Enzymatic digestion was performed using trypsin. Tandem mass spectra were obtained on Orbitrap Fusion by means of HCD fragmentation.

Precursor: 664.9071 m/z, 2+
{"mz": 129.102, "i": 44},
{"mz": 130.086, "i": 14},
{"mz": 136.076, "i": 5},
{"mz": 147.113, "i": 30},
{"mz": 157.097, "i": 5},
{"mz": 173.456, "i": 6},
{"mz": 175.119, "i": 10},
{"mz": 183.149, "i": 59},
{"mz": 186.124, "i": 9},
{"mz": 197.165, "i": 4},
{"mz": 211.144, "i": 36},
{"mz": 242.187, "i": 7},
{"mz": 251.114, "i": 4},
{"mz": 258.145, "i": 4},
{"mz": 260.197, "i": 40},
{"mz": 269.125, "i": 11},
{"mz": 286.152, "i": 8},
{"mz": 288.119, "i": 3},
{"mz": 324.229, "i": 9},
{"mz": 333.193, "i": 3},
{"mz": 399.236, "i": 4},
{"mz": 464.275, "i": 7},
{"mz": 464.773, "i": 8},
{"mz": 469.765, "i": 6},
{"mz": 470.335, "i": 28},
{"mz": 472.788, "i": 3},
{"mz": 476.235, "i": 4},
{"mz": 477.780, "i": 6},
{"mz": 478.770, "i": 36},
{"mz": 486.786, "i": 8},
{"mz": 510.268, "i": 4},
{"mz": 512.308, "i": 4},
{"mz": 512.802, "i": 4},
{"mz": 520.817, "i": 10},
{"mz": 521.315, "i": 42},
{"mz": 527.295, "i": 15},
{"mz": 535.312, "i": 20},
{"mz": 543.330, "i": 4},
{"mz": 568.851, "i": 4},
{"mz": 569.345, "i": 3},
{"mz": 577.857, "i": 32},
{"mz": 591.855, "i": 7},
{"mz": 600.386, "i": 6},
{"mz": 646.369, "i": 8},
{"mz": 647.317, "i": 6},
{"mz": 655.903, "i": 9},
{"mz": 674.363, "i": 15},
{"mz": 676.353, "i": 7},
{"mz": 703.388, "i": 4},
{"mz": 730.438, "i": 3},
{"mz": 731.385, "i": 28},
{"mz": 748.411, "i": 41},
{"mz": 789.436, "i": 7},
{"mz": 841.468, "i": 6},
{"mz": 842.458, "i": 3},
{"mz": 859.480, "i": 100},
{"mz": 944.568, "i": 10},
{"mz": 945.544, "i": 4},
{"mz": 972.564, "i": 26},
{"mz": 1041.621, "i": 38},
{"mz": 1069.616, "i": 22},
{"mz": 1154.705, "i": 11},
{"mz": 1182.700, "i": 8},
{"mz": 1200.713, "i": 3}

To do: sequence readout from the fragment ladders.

The precursor, m/z 664.9071 with charge state 2+, has neutral mass 1327.800 Da.

Reading the y ions from the C-terminus, with water plus a proton (19.018) as the start:
y1 147.113: +128.095 = K
y2 260.197: +113.084 = L/I
y4 470.335: +210.138 = a mass that would fit L/I + P
The last y ion falls 858.47 short of MH+, which corresponds to an unresolved gap

b series, read from the N-terminus, beginning at a proton (1.007):
b2 286.152: +285.145 = a mass that would fit E + R, or V + W
b3 399.236: +113.084 = L/I
b4 527.295: +128.059 = Q
b5 674.363: +147.068 = F
b6 731.385: +57.022 = G
b7 859.480: +128.095 = K
b9 1069.616: +210.136 = a mass that would fit L/I + P
b10 1182.700: +113.084 = L/I
Interval from the last b ion to the full peptide (MH+ less H2O): 128.10 = K

Together the steps give <gap 285.145>LQFGK<gap 210.136>LK, with each open stretch written as its mass. Any L could be I.

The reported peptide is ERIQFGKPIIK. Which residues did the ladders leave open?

285.145 = ER (calculated 285.144)
210.136 = PI (calculated 210.137)
Calculated mass 1327.798 Da; observed 1327.800 Da.

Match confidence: near certain, 99%
Explained peaks:
859.48,b7
183.15,int. PI-CO
129.10,y1-H2O
260.20,y2
1041.62,a9
211.14,int. PI
478.77,b8++
147.11,y1
470.34,y4
731.39,b6
1069.62,b9
535.31,b9++
527.30,b4
674.36,b5
130.09,y1-NH3
269.13,b2-NH3
1154.71,a10
324.23,int. PII
186.12,int. GK
655.90,precursor-H2O++
286.15,b2
646.37,a5
1182.70,b10
591.86,b10++
242.19,y2-H2O
841.47,b7-H2O
469.77,b8-H2O++
600.39,y10++
510.27,b4-NH3
703.39,a6
399.24,b3
333.19,int. FGK
842.46,b7-NH3